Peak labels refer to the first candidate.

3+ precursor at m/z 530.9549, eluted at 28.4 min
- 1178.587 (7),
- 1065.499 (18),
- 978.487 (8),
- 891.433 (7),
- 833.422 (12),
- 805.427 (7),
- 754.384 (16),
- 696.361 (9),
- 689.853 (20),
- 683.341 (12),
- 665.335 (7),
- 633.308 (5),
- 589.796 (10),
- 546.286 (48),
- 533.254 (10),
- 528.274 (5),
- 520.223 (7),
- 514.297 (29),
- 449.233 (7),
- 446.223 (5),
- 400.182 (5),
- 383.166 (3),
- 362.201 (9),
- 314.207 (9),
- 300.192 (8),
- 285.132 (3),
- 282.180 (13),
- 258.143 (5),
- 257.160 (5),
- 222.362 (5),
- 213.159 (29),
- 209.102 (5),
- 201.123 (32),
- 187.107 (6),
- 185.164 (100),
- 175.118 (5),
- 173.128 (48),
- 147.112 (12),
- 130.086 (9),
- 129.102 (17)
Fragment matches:
129.102 → y1-H2O
130.086 → y1-NH3
147.112 → y1
173.128 → SL-CO internal
185.164 → a2
187.107 → VS internal
201.123 → SL internal
209.102 → HA internal
213.159 → b2
257.160 → y2-H2O
258.143 → y2-NH3
282.180 → b3-H2O
300.192 → b3
314.207 → SLL internal
362.201 → y3
383.166 → SSHA internal
400.182 → PSSQ internal
446.223 → y8 2+
449.233 → y4
528.274 → y5-H2O
533.254 → y10 2+
546.286 → y5
589.796 → y11 2+
665.335 → y6-H2O
683.341 → y6
689.853 → y13 2+
754.384 → y7
891.433 → y8
1065.499 → y10
1178.587 → y11
ID: IVSLLSSHAHPSSQK (confident)
Mass error: -6.1 ppm
Bond coverage: 11 of 14
Neutral mass: 1589.843 Da

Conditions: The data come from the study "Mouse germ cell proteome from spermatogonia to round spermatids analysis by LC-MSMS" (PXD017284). Taxon: Mus musculus. Sample conditions: material: male germ cells; fraction: fraction 5. The peptides result from digestion with trypsin. Precursors were fragmented using HCD; instrument: Q Exactive HF.